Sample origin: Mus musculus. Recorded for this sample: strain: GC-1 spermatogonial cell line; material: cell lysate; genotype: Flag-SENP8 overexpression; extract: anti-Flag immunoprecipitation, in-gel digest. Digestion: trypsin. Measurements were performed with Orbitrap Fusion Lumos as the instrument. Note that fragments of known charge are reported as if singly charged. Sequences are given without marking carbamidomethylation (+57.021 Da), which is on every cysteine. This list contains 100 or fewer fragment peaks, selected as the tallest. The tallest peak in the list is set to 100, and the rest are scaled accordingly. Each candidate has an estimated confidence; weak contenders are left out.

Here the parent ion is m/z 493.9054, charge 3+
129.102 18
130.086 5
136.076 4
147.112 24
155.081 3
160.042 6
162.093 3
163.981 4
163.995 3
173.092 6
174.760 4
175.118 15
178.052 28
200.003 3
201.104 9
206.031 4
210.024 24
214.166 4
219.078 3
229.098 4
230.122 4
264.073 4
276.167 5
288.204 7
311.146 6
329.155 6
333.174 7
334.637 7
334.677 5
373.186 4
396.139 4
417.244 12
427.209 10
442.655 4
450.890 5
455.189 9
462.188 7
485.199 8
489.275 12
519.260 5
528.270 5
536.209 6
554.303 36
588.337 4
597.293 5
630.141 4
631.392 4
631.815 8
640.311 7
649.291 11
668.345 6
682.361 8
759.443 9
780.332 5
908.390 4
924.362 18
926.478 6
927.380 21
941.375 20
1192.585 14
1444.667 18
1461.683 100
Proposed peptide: EASHELMQHELR [secure, 99%]
Modifications: none
Elemental formula: C61H98N20O21S
Calculated mass: 1478.6936 Da
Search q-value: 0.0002
Protein match: E3 ubiquitin-protein ligase RBBP6 (Rbbp6, P97868)
Measured neutral mass: 1478.694 Da
Stretches of unproven order: L6-M7
Assignments:
- y1+, 175.12
- y2+, 288.20
- y3+, 417.24
- y4+, 554.30
- y5+, 682.36
- y7+, 926.48
- y8++, 528.27
- y9+, 1192.59
- y10++, 640.31
- y10+++, 427.21
- y11+++, 450.89
- y5-NH3++, 333.17
- y8-H2O++, 519.26
- b5-H2O+, 536.21
- b6-H2O+, 649.29
- b7-H2O+, 780.33
- b8-H2O+, 908.39
- b8-NH3++, 455.19
- a2+, 173.09